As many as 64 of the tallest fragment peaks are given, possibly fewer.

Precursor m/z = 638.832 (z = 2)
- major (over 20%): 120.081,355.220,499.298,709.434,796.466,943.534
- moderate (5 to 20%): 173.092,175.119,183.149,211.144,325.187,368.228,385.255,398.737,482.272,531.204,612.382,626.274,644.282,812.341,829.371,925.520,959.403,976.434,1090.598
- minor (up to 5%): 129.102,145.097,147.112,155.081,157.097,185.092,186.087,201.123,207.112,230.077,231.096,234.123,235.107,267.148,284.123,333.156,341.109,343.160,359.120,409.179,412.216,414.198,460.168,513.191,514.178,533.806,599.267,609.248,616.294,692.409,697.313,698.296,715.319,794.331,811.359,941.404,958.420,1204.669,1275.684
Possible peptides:
1. ANFFSPLNPIR with an M+1 precursor (45%)
2. AN(deam)FFSPLNPIR (45%)
The 1 Da shift has two readings: isotope or deamidation.
Marked peaks (first sequence): 175.119 = y1; 385.255 = y3; 499.298 = y4; 612.382 = y5; 709.434 = y6; 355.220 = y6^2; 796.466 = y7; 398.737 = y7^2; 943.534 = y8; 1090.598 = y9; 186.087 = b2; 333.156 = b3; 368.228 = y3-NH3; 482.272 = y4-NH3; 692.409 = y6-NH3; 925.520 = y8-H2O; 1275.684 = prec; 157.097 = int(SP-CO); 183.149 = int(PL-CO); 185.092 = int(SP); 207.112 = int(FS-CO); 211.144 = int(PL); 235.107 = int(FS); 325.187 = int(PLN); 412.216 = int(SPLN); 120.081 = immonium F

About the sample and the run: The origin of the sample is Homo sapiens. Dissociation method: HCD.